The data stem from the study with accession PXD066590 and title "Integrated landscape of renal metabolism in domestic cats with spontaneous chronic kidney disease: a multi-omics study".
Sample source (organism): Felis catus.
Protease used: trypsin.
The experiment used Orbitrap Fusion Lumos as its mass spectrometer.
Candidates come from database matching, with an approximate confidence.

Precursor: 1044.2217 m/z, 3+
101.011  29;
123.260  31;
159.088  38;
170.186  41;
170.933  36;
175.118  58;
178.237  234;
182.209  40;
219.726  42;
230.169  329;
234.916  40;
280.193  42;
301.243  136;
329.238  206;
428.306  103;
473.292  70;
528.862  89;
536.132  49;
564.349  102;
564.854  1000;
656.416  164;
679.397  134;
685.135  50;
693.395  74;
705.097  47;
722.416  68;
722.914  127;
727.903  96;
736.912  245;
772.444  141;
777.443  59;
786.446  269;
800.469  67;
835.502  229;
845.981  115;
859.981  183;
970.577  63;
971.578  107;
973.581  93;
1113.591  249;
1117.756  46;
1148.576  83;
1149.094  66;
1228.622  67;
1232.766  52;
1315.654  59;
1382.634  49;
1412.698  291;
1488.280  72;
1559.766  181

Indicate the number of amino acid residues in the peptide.
The peptide has 23 residues.

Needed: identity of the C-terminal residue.
It is arginine (R).

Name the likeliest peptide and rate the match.
(tmt)-VVLDK(tmt)DPC(cam)SVFPSDYDLFISLSR (firm)

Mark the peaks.
y1 = 175.118, intact tag = 230.169, a1 = 301.243, b1 = 329.238, b2 = 428.306, int(DK(tmt)) = 473.292, b6++ = 564.854, b4 = 656.416, b8++ = 693.395, y6 = 722.416, b9-H2O++ = 727.903, b9++ = 736.912, b10-H2O++ = 777.443, b10++ = 786.446, y7 = 835.502, b11++ = 859.981, y9 = 1113.591, b16++ = 1148.576, y10 = 1228.622, y11 = 1315.654, y12 = 1412.698, y13 = 1559.766